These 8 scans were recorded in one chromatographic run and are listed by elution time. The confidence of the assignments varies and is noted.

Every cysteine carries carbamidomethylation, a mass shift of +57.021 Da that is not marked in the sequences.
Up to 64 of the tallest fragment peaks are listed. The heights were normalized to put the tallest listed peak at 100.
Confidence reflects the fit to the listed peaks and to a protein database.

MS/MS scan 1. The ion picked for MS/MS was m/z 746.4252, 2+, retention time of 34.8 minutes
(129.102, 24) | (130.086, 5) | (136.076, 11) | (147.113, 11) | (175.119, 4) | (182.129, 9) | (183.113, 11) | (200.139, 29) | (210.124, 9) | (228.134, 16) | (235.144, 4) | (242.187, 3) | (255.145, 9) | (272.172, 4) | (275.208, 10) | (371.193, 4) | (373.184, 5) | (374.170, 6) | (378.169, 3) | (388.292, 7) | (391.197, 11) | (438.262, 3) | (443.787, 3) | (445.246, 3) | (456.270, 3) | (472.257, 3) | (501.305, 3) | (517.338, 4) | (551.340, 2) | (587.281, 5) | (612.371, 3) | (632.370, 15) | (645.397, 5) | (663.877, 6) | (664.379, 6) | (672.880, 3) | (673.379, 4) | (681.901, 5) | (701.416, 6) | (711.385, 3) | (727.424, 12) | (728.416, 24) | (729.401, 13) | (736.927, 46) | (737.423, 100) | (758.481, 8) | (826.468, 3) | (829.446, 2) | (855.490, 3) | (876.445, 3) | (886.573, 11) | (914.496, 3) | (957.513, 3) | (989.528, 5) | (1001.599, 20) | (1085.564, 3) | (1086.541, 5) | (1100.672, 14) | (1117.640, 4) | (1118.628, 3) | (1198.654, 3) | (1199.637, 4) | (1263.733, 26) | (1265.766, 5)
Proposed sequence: QVYVDKLQELKK at M+1
How sure: fairly high
Runners-up: none
Assigned peaks:
129.102 → y1-H2O
130.086 → y1-NH3
136.076 → Y immonium
147.113 → y1
200.139 → a2
210.124 → b2-H2O
228.134 → b2
242.187 → internal-KL
275.208 → y2
371.193 → internal-LQE
373.184 → b3-H2O
374.170 → b3-NH3
378.169 → internal-YVD
388.292 → y3
391.197 → b3
443.787 → y7++
472.257 → b4-H2O
501.305 → y8++
517.338 → y4
587.281 → b5-H2O
632.370 → y10++
645.397 → y5
663.877 → b11-H2O++
664.379 → b11-H2O++ M+1
672.880 → b11++
673.379 → b11++ M+1
681.901 → y11++
736.927 → p-H2O++
737.423 → p-NH3++
758.481 → y6
829.446 → b7-NH3
886.573 → y7
957.513 → b8-NH3
1001.599 → y8
1085.564 → b9-H2O
1086.541 → b9-NH3
1100.672 → y9
1198.654 → b10-H2O
1199.637 → b10-NH3
1263.733 → y10

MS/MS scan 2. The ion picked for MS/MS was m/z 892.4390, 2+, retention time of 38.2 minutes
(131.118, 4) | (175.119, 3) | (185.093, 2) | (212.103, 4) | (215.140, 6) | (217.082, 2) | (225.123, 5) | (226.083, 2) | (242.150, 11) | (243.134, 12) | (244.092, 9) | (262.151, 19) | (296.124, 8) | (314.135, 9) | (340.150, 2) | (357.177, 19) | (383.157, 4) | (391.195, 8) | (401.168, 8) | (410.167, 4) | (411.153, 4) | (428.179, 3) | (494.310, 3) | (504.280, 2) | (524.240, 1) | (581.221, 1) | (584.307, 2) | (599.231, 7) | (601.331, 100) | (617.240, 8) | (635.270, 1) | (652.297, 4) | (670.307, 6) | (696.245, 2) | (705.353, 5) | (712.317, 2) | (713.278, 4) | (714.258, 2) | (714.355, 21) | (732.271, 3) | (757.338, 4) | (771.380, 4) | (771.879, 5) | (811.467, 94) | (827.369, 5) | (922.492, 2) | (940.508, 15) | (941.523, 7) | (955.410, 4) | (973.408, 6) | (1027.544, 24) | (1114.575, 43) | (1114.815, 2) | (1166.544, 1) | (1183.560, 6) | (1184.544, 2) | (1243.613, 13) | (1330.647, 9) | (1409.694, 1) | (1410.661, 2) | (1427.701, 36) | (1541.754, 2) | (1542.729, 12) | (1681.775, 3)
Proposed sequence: LQN(deam)PSESSEPIPLESR
How sure: fairly high
Runners-up: LQ(deam)NPSESSEPIPLESR, very low
Assigned peaks (first sequence):
175.119 → y1
185.093 → internal-PS
215.140 → internal-LE-CO
217.082 → internal-SE
225.123 → b2-NH3
242.150 → b2
243.134 → internal-LE
244.092 → internal-QN(deam)
262.151 → y2
296.124 → internal-PSE-H2O
314.135 → internal-PSE
340.150 → b3-NH3
357.177 → b3
391.195 → y3
401.168 → internal-PSES
428.179 → internal-QN(deam)PS
504.280 → y4
524.240 → b5-NH3
584.307 → y5-NH3
601.331 → y5
617.240 → internal-PSESSE
652.297 → b6-H2O
670.307 → b6
705.353 → y13-H2O++
714.355 → y13++
757.338 → b7
811.467 → y7
922.492 → y8-H2O
940.508 → y8
955.410 → b9-H2O
973.408 → b9
1027.544 → y9
1114.575 → y10
1243.613 → y11
1330.647 → y12
1409.694 → y13-H2O
1427.701 → y13
1542.729 → y14

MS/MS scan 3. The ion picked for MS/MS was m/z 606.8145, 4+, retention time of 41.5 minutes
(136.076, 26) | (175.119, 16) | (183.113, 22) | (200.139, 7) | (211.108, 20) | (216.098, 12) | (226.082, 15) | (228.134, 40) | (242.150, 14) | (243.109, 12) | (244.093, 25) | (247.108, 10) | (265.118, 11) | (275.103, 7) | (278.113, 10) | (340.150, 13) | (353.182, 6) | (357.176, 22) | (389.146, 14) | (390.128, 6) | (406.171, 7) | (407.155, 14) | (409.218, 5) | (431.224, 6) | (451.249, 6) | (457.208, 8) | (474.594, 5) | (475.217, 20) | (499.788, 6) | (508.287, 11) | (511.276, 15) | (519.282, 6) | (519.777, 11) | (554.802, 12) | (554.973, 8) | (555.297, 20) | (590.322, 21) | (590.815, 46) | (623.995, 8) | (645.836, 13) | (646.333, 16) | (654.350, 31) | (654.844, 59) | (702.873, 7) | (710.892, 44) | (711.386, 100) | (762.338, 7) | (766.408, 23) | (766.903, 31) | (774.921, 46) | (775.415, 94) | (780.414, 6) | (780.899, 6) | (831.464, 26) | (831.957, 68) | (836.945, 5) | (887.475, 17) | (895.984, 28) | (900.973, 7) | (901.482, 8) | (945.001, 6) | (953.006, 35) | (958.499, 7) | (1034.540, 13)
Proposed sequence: LNEYNQLQLQAAHAQEQ(deam)IRR
How sure: low
Runners-up: LNEYNQLQLQAAHAQ(deam)EQIRR, low
Assigned peaks (first sequence):
136.076 → Y immonium
175.119 → y1
200.139 → a2
211.108 → b2-NH3
216.098 → internal-NE-CO
226.082 → internal-NE-H2O
228.134 → b2
242.150 → internal-QL
243.109 → internal-NQ
244.093 → internal-NE
278.113 → internal-YN
340.150 → b3-NH3
357.176 → b3
389.146 → internal-NEY-H2O
406.171 → internal-YNQ
407.155 → internal-NEY
451.249 → y7++
474.594 → y12+++
519.777 → y8++
554.973 → y14+++
555.297 → y9++
590.815 → y10++
645.836 → y11-H2O++
646.333 → y11-NH3++
654.844 → y11++
702.873 → y12-NH3++
711.386 → y12++
762.338 → b6
766.408 → y13-H2O++
766.903 → y13-NH3++
775.415 → y13++
831.957 → y14++
887.475 → y15-NH3++
895.984 → y15++
901.482 → y7
953.006 → y16++
1034.540 → y17++

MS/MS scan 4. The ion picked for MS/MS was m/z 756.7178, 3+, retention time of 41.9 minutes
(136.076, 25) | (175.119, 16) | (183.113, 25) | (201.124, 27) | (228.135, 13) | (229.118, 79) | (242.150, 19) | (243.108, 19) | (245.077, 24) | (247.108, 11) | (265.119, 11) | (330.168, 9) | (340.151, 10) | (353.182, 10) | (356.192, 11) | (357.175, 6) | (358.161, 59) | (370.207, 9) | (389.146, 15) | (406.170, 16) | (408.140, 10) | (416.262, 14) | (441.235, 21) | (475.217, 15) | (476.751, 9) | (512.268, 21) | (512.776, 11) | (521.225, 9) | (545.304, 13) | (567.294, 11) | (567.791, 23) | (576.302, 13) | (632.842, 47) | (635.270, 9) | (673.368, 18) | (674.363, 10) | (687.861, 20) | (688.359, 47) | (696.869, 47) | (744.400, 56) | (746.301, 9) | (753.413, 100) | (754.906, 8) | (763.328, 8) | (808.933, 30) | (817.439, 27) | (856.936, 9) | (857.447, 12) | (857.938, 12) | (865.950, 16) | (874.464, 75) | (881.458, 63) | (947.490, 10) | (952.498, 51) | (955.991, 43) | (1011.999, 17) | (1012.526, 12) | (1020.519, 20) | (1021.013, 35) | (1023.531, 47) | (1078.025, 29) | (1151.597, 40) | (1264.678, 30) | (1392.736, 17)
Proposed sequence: LN(deam)EYNQLQLQAAHAQEQIR
How sure: high
Runners-up: none
Assigned peaks:
136.076 → Y immonium
175.119 → y1
201.124 → a2
229.118 → b2
242.150 → internal-QL
243.108 → internal-NQ
245.077 → internal-N(deam)E
330.168 → a3
340.151 → b3-H2O
356.192 → internal-NQL
358.161 → b3
370.207 → internal-QLQ
406.170 → internal-YNQ
408.140 → internal-N(deam)EY
416.262 → y3
441.235 → y7++
476.751 → y8++
512.268 → y9++
521.225 → b4
545.304 → y4
567.294 → y10-H2O++
567.791 → y10-NH3++
576.302 → y10++
632.842 → y11++
635.270 → b5
673.368 → y5
687.861 → y12-H2O++
688.359 → y12-NH3++
696.869 → y12++
744.400 → y6
746.301 → b6-NH3
753.413 → y13++
763.328 → b6
808.933 → y14-NH3++
817.439 → y14++
865.950 → y15-NH3++
874.464 → y15++
881.458 → y7
947.490 → y16-NH3++
952.498 → y8
955.991 → y16++
1011.999 → y17-NH3++
1020.519 → y17++
1021.013 → y17++ M+1
1023.531 → y9
1078.025 → y18++
1151.597 → y10
1264.678 → y11
1392.736 → y12

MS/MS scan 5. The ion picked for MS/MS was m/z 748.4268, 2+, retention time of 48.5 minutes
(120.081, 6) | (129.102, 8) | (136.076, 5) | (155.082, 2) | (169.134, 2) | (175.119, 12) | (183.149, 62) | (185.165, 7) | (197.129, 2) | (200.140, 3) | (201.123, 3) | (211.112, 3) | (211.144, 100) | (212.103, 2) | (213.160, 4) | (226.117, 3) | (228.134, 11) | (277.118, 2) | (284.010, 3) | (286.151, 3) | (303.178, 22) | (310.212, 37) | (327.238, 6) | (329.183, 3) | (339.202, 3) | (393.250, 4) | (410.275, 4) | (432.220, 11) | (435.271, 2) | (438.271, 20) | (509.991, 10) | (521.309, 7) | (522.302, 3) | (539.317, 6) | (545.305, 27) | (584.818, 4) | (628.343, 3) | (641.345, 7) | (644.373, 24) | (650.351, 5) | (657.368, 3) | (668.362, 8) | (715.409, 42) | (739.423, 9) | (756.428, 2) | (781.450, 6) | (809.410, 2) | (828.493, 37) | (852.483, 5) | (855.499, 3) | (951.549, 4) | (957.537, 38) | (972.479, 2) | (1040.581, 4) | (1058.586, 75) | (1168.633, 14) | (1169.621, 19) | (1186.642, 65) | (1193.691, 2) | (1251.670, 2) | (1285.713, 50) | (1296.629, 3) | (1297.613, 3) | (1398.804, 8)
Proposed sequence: PLVQTELAVLEQR
How sure: high
Runners-up: none
Assigned peaks:
175.119 → y1
183.149 → a2
185.165 → internal-LV-CO
200.140 → internal-VQ-CO
211.144 → b2
213.160 → internal-LV
228.134 → internal-VQ
286.151 → y2-NH3
303.178 → y2
310.212 → b3
329.183 → internal-VQT
410.275 → a4
432.220 → y3
438.271 → b4
521.309 → b5-H2O
539.317 → b5
545.305 → y4
584.818 → y10-H2O++
644.373 → y5
650.351 → b6-H2O
668.362 → b6
715.409 → y6
739.423 → p-H2O++
781.450 → b7
828.493 → y7
852.483 → b8
951.549 → b9
957.537 → y8
1040.581 → y9-H2O
1058.586 → y9
1168.633 → y10-H2O
1169.621 → y10-NH3
1186.642 → y10
1285.713 → y11
1398.804 → y12

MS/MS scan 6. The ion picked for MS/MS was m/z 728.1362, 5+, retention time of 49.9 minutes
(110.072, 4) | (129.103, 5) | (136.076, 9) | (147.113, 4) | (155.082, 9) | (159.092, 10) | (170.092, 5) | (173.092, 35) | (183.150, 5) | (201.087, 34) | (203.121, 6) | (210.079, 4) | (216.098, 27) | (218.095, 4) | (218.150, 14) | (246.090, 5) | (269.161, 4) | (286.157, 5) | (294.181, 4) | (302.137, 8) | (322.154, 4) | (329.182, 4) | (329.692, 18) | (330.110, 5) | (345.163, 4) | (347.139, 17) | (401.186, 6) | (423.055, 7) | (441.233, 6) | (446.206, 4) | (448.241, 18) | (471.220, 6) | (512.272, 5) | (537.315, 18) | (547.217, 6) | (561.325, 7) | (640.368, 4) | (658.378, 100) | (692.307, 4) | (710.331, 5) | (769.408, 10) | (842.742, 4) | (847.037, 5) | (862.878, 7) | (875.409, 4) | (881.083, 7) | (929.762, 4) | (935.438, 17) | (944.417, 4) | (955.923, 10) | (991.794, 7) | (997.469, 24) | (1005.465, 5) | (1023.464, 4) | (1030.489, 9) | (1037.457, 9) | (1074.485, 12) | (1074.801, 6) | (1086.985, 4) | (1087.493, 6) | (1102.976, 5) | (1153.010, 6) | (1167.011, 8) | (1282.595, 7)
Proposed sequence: AETNMVWYDWMRPSHAQLHSDYMQPLTEAK at M+1
How sure: fairly high
Runners-up: none
Assigned peaks:
110.072 → H immonium
129.103 → y1-H2O
136.076 → Y immonium
147.113 → y1
159.092 → W immonium
173.092 → a2
201.087 → b2
216.098 → internal-TN
218.095 → internal-NM-CO
218.150 → y2
246.090 → internal-NM
286.157 → internal-VW
302.137 → b3
322.154 → internal-PSH
329.182 → y3-H2O
329.692 → y6++
347.139 → internal-TNM
441.233 → internal-PLTE
446.206 → internal-TNMV
448.241 → y4
512.272 → internal-PLTEA
547.217 → b5
561.325 → y5
640.368 → y6-H2O
658.378 → y6
710.331 → y12++
769.408 → y7-NH3
842.742 → y21+++
881.083 → y22+++
935.438 → y23+++
997.469 → y24+++
1030.489 → y25+++
1282.595 → y11

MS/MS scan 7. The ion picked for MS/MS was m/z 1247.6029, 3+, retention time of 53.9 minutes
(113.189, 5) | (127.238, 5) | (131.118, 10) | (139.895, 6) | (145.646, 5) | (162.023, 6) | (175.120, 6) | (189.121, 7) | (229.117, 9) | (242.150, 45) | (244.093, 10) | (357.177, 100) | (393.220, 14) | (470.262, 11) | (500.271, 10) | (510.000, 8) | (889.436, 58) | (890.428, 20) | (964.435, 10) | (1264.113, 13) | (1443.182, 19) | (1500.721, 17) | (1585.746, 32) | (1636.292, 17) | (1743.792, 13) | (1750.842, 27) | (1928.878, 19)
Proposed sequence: IQDLTGLDVSTAEELQVANYGVGGQ(deam)YEPHFDFAR
How sure: medium
Runners-up: IQDLTGLDVSTAEELQVAN(deam)YGVGGQYEPHFDFAR, very low
Assigned peaks (first sequence):
175.120 → y1
229.117 → internal-DL
242.150 → b2
244.093 → internal-QD
357.177 → b3
393.220 → y3
470.262 → b4
889.436 → y7
1443.182 → y26++
1500.721 → y27++
1585.746 → y29++
1636.292 → y30++
1743.792 → y15
1928.878 → y17

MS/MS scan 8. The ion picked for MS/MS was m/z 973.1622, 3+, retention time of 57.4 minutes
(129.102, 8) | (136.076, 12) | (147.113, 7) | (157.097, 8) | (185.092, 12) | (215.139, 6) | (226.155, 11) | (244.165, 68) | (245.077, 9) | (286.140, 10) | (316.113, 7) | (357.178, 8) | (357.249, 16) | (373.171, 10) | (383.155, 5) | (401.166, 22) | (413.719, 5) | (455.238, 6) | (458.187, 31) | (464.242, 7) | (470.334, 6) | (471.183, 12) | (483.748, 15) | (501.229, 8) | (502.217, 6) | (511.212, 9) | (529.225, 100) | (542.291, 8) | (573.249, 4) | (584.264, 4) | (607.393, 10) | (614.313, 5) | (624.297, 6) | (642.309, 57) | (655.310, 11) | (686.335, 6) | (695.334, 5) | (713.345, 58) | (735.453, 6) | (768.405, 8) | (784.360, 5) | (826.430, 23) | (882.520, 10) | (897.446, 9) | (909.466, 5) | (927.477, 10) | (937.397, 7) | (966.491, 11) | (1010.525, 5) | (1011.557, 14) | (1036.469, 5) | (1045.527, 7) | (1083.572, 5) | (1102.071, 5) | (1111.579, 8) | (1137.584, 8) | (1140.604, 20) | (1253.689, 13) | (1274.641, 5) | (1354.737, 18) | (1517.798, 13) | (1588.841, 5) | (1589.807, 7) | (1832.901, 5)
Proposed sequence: (ac)-SGTDGAIALTGVDEAYTLEEFQHLLPK
How sure: fairly high
Runners-up: none
Assigned peaks:
129.102 → y1-H2O
136.076 → Y immonium
147.113 → y1
226.155 → y2-H2O
244.165 → y2
316.113 → internal-DEA
357.178 → internal-DGAI
357.249 → y3
373.171 → internal-TGVD
401.166 → internal-GVDE
470.334 → y4
607.393 → y5
735.453 → y6
882.520 → y7
966.491 → y16++
1011.557 → y8
1045.527 → y18++
1102.071 → y19++
1137.584 → y20++
1140.604 → y9
1253.689 → y10
1354.737 → y11
1517.798 → y12
1588.841 → y13
1832.901 → y15

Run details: This one is from Homo sapiens. The peptides come from proteins digested with trypsin. Peptides were fragmented with HCD.